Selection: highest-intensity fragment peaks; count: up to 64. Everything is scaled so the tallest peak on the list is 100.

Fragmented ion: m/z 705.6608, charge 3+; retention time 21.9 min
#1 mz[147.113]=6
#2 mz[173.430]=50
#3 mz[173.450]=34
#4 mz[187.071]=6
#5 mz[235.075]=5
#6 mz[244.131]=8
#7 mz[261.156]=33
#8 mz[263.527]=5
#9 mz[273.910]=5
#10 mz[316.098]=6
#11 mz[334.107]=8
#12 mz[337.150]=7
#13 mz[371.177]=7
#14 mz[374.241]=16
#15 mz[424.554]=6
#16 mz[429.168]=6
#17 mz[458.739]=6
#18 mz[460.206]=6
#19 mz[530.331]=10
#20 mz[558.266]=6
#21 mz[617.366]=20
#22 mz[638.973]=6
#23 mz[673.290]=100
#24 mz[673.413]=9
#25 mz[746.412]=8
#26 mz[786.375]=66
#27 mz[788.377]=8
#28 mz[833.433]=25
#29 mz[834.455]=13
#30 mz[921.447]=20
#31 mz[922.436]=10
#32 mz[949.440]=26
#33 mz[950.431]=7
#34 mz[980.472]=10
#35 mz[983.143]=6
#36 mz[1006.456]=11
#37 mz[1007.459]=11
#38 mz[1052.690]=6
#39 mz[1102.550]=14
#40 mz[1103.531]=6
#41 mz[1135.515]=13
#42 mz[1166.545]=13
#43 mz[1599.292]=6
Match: TREGNDLYGEM(+15.99)SESGVINK
Est. probability: 99%
Alternative assignments: none found
Modified residues: oxidation on M11; Molecular formula: C86H139N25O35S; Calculated mass: 2113.9586 Da; Cleavages seen: 14 of 18; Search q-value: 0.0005; Protein: ATP synthase subunit beta (atpD, Q180W5); Position in protein: 186-204; Measured neutral mass: 2113.961 Da
Assigned peaks:
y1+	147.113
y2+	261.156
y3+	374.241
y5+	530.331
y6+	617.366
y7+	746.412
y8+	833.433
y9+	980.472
y11+	1166.545
y18++	1007.459
b5+	558.266
b6+	673.290
b6++	337.150
b7+	786.375
b8+	949.440
b9+	1006.456
b10+	1135.515
y2-NH3+	244.131
a8+	921.447
internal EG	187.071
internal M(+15.99)S	235.075
internal GEM(+15.99)-H2O	316.098
internal GEM(+15.99)	334.107

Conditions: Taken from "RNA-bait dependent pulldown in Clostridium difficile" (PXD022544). Source organism: Clostridioides difficile 630. RNA-binding proteins of Clostridium difficile strain 630 were captured from cell lysate with biotinylated bait RNAs on streptavidin beads and identified by mass spectrometry. Experimental condition: strain: 630; material: cell lysate; extract: RNA-bait pull-down eluate (streptavidin beads). Protease for the digest: trypsin. Data were collected with HCD fragmentation on Orbitrap Fusion.